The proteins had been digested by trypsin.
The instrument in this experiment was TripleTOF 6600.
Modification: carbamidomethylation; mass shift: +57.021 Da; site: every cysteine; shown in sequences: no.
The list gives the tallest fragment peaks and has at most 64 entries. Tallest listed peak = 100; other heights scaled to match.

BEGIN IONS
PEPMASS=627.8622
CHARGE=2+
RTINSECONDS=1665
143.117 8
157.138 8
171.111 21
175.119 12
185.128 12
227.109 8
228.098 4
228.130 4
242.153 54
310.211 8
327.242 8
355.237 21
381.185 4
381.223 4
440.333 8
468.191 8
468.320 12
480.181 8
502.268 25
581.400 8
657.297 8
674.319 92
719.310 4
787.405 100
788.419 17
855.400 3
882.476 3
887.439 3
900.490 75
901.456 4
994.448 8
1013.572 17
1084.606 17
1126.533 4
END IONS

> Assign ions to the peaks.
175.12 -> y1 +R, 502.27 -> y4 +NNV, 674.32 -> y6 +GD, 787.41 -> y7 +I, 900.49 -> y8 +I, 1013.57 -> y9 +L, 1084.61 -> y10 +A, 171.11 -> b2 +AV, 242.15 -> b3 +A, 355.24 -> b4 +L, 468.32 -> b5 +I, 581.40 -> b6 +I, 657.30 -> y6-17, 882.48 -> y8-18, 143.12 -> a2, 185.13 -> internal AL

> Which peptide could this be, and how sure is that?
AVALIIGDNNVR (99%)

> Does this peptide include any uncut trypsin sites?
No site was missed.